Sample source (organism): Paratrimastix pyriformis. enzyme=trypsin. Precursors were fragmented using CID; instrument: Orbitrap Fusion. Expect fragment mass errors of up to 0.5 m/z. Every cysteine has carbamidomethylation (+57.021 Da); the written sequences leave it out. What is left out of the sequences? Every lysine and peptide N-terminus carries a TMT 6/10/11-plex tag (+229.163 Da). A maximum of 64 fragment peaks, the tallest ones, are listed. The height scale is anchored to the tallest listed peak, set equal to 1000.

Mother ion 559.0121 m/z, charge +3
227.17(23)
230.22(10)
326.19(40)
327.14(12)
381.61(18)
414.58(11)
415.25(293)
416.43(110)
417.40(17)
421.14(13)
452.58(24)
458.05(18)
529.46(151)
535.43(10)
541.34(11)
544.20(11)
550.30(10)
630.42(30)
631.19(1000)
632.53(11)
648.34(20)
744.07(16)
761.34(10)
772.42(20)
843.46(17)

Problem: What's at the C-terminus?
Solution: That is alanine (A).

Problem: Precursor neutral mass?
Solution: Take the m/z, subtract 1.00728, multiply what remains by 3, and you get 1674.014 Da.

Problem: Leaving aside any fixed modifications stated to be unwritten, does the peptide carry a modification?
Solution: None.

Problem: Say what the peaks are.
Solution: 415.25 [y4]; 416.43 [y4 M+1]; 452.58 [b7++]; 630.42 [b4-H2O]; 631.19 [b8++]; 843.46 [y6]

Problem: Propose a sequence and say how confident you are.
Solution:
1. FASLIAAKPEVA (very high)

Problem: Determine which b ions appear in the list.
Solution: b7 and b8.